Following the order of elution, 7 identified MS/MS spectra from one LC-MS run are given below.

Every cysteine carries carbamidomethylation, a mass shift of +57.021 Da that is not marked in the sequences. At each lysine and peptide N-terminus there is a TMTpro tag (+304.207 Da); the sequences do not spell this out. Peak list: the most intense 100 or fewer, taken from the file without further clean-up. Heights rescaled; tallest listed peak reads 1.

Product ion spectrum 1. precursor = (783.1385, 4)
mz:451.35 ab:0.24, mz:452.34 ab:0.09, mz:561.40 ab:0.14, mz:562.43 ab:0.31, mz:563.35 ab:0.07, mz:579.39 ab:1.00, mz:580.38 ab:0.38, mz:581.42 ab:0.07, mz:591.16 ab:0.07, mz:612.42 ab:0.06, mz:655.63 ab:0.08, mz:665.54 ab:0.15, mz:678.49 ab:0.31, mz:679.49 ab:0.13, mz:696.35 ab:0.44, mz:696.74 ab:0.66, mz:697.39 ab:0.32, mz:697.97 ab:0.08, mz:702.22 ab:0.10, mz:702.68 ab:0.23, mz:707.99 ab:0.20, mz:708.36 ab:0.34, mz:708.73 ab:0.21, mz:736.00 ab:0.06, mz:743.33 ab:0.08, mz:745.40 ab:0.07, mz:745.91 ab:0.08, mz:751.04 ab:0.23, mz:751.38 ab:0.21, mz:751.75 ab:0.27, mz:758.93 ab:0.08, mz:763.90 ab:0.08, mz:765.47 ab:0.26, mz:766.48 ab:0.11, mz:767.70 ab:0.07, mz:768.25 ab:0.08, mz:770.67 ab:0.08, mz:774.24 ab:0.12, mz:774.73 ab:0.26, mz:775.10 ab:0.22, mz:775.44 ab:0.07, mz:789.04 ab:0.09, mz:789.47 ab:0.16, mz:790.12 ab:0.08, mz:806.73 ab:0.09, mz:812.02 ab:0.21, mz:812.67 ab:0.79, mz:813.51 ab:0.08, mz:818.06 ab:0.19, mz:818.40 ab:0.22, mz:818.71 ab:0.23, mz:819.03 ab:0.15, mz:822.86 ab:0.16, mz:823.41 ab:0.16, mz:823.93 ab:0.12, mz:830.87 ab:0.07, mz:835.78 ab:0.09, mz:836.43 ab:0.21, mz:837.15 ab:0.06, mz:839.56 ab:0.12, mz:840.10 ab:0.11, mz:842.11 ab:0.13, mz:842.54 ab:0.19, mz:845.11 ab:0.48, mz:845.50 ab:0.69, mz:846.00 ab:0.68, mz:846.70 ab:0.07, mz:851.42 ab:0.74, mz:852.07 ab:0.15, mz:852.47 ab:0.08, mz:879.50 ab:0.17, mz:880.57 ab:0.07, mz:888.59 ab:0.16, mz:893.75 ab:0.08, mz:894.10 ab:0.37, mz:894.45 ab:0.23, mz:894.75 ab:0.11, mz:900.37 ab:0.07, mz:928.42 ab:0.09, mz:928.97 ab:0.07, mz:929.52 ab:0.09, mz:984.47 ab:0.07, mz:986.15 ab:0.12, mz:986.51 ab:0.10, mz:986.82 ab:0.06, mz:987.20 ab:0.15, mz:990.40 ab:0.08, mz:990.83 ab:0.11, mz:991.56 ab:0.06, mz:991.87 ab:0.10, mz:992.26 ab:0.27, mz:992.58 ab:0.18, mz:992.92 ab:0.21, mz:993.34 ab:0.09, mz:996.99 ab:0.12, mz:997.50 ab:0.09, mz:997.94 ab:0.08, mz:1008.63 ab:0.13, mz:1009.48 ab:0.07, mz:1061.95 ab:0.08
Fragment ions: 451.35 [y1] | 452.34 [y1 M+1] | 579.39 [y2] | 580.38 [y2 M+1] | 612.42 [b3] | 678.49 [y3] | 679.49 [y3 M+1] | 708.36 [b16+++] | 758.93 [b11++] | 765.47 [y4] | 766.48 [y4 M+1] | 822.86 [b12++] | 851.42 [b20+++] | 879.50 [y5] | 880.57 [y5 M+1] | 894.10 [b21+++] | 928.42 [b14++] | 984.47 [b7-NH3] | 996.99 [b15++] | 1008.63 [y6] | 1009.48 [y6 M+1]
Candidate peptides:
1. GSYQSSSTEERQPNHEENSVQK | 0.99
PTMs: only the fixed ones
Chemical formula: C117[13C]14H207N35[15N]4O49
Precursor mass error: -0.2 ppm
Explained intensity: 27%

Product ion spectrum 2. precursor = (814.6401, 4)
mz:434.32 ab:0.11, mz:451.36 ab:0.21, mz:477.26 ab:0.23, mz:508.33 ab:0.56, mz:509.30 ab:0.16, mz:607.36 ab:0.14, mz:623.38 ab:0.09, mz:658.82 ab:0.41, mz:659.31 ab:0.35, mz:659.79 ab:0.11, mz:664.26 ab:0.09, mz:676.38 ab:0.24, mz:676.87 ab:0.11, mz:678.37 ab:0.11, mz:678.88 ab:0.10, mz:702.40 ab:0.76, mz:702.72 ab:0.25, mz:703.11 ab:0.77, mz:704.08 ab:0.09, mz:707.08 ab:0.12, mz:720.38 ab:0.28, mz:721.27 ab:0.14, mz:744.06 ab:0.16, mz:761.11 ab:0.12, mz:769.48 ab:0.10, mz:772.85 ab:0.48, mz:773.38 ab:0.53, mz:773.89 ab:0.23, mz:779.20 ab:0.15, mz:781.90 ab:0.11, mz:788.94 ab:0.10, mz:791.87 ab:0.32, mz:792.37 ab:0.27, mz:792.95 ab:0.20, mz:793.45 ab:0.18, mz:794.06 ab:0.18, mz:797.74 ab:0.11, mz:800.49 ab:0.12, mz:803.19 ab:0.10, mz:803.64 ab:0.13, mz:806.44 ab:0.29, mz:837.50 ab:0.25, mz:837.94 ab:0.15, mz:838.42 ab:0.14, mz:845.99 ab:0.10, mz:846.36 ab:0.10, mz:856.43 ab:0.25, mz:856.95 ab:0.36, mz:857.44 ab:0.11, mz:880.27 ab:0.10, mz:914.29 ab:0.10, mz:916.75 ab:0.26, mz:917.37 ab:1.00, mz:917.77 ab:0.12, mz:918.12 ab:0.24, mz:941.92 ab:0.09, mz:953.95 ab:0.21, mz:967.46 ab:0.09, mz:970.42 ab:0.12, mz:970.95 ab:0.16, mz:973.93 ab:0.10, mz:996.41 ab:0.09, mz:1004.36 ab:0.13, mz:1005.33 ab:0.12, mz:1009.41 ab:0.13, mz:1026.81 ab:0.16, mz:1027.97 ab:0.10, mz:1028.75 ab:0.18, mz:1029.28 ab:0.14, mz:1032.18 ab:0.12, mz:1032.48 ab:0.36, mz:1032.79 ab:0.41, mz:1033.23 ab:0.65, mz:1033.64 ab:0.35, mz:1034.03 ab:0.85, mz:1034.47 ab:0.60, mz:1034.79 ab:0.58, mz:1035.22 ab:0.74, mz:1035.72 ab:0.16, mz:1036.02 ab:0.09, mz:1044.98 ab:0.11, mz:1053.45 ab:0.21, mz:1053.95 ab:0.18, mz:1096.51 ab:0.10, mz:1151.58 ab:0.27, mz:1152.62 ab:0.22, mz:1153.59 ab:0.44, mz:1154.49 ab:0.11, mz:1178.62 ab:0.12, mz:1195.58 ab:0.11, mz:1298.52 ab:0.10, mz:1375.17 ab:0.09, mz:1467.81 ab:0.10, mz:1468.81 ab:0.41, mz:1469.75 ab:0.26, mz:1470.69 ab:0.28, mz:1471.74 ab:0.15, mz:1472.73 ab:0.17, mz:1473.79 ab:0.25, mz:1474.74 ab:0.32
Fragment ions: 434.32 [y1-NH3] | 451.36 [y1] | 508.33 [y2] | 509.30 [y2 M+1] | 623.38 [y3] | 658.82 [b9++] | 702.40 [b15+++ or y4-H2O] | 720.38 [y4] | 721.27 [y4 M+1] | 773.38 [b11++] | 791.87 [y11++] | 837.50 [b12++] | 856.43 [y12++] | 917.37 [b13++] | 967.46 [y6] | 970.42 [y14++] | 1151.58 [y8] | 1152.62 [y8 M+1]
Candidate peptides:
1. ASRPPVCEDIDECRDPSSCPDGK | 0.99
PTMs: only the fixed ones
Chemical formula: C120[13C]14H217N35[15N]4O48S3
Precursor mass error: +1.9 ppm
Explained intensity: 25%
Protein: Latent-transforming growth factor beta-binding protein 3 (LTBP3, I2CTH2)
Organism: Macaca mulatta

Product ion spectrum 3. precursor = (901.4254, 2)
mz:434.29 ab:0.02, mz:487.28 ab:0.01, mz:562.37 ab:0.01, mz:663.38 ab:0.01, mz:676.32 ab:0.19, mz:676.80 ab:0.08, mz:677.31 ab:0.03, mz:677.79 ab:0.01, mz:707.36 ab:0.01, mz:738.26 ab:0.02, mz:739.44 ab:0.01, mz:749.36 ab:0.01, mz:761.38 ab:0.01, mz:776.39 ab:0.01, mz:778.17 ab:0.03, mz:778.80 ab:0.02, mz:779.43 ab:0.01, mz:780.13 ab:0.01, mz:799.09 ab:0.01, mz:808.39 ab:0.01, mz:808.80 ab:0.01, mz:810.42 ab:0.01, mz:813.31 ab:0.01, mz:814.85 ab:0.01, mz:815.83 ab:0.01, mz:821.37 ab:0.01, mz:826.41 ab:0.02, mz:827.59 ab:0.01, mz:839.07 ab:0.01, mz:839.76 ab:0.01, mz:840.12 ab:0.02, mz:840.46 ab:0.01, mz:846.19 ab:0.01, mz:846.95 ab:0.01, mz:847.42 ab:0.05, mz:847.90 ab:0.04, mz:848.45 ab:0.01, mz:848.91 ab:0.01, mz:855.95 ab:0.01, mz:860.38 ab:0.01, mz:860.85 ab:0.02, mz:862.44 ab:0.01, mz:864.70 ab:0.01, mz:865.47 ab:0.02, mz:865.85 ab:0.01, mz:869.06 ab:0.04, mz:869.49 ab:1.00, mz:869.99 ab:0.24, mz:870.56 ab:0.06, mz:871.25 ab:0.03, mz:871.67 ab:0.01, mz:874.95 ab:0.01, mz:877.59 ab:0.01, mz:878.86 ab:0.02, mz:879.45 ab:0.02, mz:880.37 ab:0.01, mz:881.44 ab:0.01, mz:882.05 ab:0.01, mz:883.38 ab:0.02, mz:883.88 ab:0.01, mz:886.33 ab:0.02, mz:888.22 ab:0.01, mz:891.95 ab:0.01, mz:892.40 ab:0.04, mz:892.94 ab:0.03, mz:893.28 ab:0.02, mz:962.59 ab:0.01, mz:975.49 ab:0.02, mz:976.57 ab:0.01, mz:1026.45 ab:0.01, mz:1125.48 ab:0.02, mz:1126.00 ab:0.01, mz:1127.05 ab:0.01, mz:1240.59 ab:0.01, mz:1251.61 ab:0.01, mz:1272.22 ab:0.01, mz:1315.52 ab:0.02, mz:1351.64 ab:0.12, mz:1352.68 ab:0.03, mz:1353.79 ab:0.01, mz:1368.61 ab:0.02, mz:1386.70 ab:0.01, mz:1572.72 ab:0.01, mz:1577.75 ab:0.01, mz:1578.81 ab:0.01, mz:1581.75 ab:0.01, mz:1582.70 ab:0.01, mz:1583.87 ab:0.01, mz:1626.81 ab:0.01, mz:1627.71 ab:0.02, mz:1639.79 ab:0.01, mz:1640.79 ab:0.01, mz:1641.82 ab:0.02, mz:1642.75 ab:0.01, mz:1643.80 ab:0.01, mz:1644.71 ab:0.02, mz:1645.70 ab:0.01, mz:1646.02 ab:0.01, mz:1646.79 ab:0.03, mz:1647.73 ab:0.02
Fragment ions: 434.29 [b1] | 869.49 [a5] | 892.40 [precursor-H2O++] | 975.49 [y9-NH3] | 976.57 [y9-NH3 M+1] | 1351.64 [y12-NH3] | 1352.68 [y12-NH3 M+1]
Candidate peptides:
1. EQTM(+15.99)SECEAGALR | 0.90
PTMs: oxidation on M4
Chemical formula: C65[13C]7H121N19[15N]2O28S2
Precursor mass error: +3.1 ppm
Explained intensity: 41%

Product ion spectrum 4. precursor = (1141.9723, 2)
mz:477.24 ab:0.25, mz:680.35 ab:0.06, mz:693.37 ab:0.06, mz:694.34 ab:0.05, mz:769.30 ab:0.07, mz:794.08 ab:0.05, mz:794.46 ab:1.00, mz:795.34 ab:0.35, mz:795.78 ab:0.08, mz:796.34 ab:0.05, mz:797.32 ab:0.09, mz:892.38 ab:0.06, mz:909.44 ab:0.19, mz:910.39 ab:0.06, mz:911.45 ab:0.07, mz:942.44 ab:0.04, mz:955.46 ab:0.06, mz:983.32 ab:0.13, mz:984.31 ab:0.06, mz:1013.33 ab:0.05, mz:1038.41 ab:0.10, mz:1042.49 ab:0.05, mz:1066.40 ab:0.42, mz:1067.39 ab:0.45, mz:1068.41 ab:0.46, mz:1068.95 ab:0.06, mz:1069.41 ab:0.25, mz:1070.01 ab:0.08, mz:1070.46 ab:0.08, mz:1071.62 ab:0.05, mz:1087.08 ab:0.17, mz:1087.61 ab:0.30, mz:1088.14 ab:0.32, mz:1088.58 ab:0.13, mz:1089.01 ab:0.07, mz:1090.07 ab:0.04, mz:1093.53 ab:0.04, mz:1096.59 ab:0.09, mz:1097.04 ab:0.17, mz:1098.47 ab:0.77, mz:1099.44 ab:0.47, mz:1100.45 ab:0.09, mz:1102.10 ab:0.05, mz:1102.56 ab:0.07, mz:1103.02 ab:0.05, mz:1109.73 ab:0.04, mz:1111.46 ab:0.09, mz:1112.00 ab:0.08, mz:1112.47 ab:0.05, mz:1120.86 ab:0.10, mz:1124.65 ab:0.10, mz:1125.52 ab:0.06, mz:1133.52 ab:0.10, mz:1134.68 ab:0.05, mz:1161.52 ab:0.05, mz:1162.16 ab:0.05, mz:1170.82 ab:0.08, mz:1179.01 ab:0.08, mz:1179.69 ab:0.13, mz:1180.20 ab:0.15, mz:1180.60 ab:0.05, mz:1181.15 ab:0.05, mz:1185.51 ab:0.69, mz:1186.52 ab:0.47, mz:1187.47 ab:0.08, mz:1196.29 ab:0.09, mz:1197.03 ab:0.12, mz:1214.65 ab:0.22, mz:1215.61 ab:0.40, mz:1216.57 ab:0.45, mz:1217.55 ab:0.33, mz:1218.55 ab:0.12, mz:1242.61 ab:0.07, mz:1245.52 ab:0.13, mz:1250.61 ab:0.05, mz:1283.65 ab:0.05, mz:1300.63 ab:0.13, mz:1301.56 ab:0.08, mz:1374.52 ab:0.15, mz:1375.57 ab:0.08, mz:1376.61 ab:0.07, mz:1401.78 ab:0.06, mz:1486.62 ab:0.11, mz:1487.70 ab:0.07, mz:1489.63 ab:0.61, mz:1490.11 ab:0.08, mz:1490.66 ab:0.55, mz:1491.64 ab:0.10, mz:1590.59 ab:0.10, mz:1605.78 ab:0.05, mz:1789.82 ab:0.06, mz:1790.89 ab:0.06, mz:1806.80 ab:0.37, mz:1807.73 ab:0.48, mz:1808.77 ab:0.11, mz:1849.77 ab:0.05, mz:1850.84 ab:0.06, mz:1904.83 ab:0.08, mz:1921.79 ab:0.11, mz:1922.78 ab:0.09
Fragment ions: 477.24 [b2] | 693.37 [y6] | 769.30 [a4] | 794.46 [y7] | 795.34 [y7 M+1] | 797.32 [b4] | 892.38 [y8-NH3] | 909.44 [y8] | 910.39 [y8 M+1] | 955.46 [a5] | 983.32 [b5] | 984.31 [b5 M+1] | 1038.41 [y9] | 1098.47 [b6] | 1099.44 [b6 M+1] | 1185.51 [y10] | 1186.52 [y10 M+1] | 1245.52 [b7] | 1283.65 [y11-NH3] | 1300.63 [y11] | 1301.56 [y11 M+1] | 1374.52 [b8] | 1375.57 [b8 M+1] | 1486.62 [y12] | 1487.70 [y12 M+1] | 1489.63 [b9] | 1590.59 [b10] | 1806.80 [y14] | 1807.73 [y14 M+1] | 1849.77 [b12] | 1850.84 [b12 M+1] | 1921.79 [y15] | 1922.78 [y15 M+1]
Candidate peptides:
1. GDCCWDFEDTCVASTR | 0.99
PTMs: only the fixed ones
Chemical formula: C87[13C]7H140N24[15N]2O34S3
Precursor mass error: -2.7 ppm
Explained intensity: 47%

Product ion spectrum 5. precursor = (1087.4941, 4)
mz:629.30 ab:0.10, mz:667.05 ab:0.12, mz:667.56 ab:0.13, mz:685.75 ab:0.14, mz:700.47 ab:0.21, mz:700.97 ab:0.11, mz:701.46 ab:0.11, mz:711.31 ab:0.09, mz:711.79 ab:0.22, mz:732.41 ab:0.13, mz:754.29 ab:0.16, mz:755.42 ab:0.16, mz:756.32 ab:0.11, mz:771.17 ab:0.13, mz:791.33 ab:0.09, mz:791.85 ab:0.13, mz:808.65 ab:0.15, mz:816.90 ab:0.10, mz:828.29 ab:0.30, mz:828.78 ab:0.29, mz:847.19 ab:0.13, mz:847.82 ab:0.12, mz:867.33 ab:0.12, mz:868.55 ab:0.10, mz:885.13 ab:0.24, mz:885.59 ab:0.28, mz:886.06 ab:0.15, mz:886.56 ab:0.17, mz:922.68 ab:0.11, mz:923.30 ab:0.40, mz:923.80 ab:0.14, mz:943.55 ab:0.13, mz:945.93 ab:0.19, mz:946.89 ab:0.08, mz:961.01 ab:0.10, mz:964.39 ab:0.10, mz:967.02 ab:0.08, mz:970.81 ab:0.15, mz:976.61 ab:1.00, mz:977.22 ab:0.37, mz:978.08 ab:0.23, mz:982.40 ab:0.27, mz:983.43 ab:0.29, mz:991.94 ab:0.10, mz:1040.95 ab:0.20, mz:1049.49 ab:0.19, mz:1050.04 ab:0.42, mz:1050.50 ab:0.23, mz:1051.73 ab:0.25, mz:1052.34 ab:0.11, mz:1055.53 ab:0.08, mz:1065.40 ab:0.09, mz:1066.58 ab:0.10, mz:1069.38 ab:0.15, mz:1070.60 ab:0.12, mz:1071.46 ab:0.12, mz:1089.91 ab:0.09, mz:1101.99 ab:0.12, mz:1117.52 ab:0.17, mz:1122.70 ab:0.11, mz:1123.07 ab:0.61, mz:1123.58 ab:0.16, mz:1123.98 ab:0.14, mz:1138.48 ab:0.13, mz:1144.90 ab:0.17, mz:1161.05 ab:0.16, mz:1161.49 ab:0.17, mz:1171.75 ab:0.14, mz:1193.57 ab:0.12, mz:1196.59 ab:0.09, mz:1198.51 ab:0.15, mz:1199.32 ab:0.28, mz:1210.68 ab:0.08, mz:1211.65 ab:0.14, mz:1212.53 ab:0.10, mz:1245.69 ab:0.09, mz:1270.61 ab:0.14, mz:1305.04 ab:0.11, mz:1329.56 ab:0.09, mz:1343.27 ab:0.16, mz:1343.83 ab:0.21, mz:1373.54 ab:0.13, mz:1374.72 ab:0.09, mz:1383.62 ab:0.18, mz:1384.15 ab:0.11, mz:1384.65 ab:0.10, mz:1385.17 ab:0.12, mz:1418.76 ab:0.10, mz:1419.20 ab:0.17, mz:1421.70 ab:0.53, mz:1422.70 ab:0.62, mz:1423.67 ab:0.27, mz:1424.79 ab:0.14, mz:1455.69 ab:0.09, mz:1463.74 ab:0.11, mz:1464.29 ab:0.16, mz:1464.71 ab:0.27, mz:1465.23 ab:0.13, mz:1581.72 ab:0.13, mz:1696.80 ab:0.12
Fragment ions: 754.29 [y6] | 816.90 [b9++] | 867.33 [y7] | 982.40 [y8] | 1122.70 [b5-H2O or b24+++] | 1383.62 [b19++] | 1421.70 [y12] | 1463.74 [b20++] | 1581.72 [y13]
Candidate peptides:
1. GDACKDDFDHDNVPDIDDICPENVDISETDFR | 0.99
PTMs: only the fixed ones
Chemical formula: C170[13C]14H278N44[15N]4O69S2
Precursor mass error: -0.9 ppm
Explained intensity: 10%

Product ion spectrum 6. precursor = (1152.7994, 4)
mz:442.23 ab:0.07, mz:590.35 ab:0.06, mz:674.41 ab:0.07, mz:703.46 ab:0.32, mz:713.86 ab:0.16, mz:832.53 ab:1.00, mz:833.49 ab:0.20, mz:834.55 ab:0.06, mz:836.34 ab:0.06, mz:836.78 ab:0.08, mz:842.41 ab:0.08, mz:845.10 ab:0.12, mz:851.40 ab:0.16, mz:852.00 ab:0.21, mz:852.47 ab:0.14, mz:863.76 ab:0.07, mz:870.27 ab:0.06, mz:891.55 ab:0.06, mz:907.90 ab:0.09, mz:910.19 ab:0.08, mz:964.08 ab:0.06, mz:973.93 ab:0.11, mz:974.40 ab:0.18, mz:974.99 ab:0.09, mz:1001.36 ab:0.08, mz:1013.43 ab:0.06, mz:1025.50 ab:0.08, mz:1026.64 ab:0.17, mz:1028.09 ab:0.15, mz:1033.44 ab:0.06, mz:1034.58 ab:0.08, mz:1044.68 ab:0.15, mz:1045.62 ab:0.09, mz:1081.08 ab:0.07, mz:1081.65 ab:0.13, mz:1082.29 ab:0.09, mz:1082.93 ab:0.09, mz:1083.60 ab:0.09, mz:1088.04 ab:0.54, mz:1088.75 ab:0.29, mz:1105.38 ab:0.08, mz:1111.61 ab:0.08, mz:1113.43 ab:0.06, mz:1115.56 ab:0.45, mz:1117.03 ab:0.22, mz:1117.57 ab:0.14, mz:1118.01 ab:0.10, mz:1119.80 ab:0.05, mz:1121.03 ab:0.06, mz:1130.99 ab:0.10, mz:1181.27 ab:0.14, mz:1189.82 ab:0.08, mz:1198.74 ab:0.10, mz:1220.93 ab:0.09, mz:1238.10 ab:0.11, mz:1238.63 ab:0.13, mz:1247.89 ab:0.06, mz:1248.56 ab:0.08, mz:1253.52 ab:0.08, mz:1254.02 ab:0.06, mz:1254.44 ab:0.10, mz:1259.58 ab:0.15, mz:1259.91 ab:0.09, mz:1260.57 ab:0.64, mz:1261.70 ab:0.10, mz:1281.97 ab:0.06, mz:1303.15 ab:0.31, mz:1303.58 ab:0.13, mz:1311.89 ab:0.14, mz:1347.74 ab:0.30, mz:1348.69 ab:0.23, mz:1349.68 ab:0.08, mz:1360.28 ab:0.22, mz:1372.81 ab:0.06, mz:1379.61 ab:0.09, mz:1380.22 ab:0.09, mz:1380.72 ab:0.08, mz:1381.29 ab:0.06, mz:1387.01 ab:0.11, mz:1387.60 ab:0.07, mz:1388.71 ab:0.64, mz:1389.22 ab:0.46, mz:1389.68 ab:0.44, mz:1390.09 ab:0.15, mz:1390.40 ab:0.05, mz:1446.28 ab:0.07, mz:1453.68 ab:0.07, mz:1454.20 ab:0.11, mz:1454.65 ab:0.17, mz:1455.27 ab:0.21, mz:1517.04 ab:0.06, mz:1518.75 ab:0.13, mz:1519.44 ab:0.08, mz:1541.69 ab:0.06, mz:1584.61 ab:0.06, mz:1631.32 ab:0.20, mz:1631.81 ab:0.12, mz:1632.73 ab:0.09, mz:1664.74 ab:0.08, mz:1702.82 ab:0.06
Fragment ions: 590.35 [b3] | 703.46 [b4] | 832.53 [b5] | 833.49 [b5 M+1] | 845.10 [y9++] | 1026.64 [b7-H2O] | 1044.68 [b7] | 1045.62 [b7 M+1] | 1081.08 [y13++] | 1088.04 [y23+++] | 1115.56 [b18-H2O++] | 1117.03 [y24+++] | 1181.27 [y15++] | 1238.10 [y16++] | 1259.91 [y28+++] | 1260.57 [b9] | 1261.70 [b9 M+1] | 1311.89 [y6] | 1347.74 [b10] | 1348.69 [b10 M+1] | 1360.28 [y18++] | 1388.71 [y19++] | 1454.65 [y20++] | 1518.75 [y21++] | 1631.32 [y23++]
Candidate peptides:
1. EGVIEPDTDSPQEMGDENAEITEEMMDQANDKK | 0.99
PTMs: only the fixed ones
Chemical formula: C172[13C]21H310N42[15N]6O74S3
Precursor mass error: +0.6 ppm
Explained intensity: 45%

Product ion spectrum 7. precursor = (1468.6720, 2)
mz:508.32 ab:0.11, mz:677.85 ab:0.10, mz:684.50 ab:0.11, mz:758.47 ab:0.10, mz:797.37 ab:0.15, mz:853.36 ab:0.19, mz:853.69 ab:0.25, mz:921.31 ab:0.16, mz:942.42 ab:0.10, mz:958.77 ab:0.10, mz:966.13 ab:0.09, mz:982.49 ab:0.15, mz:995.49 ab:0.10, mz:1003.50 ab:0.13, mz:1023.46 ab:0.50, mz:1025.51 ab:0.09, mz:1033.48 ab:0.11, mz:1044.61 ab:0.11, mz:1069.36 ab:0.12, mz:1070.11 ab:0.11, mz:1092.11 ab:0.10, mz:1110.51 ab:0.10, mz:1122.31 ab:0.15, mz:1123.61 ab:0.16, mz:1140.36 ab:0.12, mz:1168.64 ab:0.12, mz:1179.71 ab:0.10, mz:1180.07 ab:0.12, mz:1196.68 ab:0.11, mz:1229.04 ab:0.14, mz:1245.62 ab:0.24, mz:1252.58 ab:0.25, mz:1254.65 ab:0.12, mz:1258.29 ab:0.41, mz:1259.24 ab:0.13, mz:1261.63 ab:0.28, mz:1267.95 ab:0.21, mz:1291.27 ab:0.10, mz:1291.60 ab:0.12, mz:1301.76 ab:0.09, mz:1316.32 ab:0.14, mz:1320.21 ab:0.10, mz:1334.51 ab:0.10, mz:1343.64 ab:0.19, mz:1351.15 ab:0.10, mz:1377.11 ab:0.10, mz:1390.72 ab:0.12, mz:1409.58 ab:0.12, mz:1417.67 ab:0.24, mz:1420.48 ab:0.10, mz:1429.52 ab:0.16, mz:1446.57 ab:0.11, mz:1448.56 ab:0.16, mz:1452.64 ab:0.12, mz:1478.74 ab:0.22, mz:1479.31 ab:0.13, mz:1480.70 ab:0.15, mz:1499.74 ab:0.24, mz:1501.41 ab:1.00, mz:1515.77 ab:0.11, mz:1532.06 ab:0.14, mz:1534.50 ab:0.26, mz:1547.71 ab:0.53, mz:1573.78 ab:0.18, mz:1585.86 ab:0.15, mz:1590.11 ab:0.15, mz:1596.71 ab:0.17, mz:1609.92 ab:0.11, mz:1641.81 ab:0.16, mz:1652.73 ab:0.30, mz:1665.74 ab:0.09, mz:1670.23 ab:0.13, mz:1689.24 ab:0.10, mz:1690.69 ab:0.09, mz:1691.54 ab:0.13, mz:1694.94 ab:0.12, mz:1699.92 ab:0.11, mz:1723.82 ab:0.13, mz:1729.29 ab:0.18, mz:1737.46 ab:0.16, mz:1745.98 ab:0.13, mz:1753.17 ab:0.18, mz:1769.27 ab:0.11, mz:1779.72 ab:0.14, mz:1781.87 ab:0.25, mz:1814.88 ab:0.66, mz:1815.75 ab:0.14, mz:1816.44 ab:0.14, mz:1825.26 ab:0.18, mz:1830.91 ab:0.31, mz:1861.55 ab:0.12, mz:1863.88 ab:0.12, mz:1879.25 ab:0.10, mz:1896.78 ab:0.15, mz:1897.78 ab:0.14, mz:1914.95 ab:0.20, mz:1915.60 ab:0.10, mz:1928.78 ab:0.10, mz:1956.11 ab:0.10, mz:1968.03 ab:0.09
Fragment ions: 797.37 [b4 or y14++] | 853.36 [y7] | 982.49 [b6] | 1023.46 [y9] | 1196.68 [b8-H2O] | 1343.64 [b9] | 1478.74 [y13] | 1814.88 [b13] | 1815.75 [b13 M+1]
Candidate peptides:
1. ESFEGQMTEDNIEVGICNEAGFR | 0.90
PTMs: only the fixed ones
Chemical formula: C117[13C]7H191N31[15N]2O45S2
Precursor mass error: +0.2 ppm
Explained intensity: 14%

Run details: Organism of origin: Macaca mulatta. The sample: run type: fraction series; material: seminal fluid; mixed conditions: pre-THC, moderate THC, heavy THC and post-discontinuation samples plus pooled reference. Cleavage enzyme: trypsin. Which instrument? Orbitrap Fusion. Fragment tolerance: 0.5 m/z.